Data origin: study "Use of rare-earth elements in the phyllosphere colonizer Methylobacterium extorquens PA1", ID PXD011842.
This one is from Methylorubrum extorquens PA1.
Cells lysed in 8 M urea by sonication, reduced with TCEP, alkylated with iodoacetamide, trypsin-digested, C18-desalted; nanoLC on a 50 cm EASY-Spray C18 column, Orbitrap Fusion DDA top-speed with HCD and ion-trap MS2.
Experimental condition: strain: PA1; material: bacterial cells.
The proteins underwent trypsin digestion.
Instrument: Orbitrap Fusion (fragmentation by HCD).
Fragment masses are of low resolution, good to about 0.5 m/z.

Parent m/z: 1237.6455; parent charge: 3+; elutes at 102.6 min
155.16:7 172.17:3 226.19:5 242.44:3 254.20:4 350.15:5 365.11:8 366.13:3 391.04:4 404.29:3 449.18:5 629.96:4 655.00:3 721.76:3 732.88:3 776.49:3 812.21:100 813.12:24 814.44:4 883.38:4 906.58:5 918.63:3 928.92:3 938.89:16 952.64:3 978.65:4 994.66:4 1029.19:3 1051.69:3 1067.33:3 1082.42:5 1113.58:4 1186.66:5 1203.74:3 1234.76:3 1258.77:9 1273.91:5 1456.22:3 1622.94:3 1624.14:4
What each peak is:
y4: 404.29
y9: 906.58
y13: 1258.77
y13(2+): 629.96
y17: 1622.94
y17(2+): 812.21
y20(2+): 938.89
b3: 350.15
b4: 449.18
b18(2+): 918.63
y17 13C: 1624.14
Suggested sequence: VHLVPSNNYDSPLGGVGEPGVPPVAPAIANAVFAATGR [60%]; alternatively something else [40%]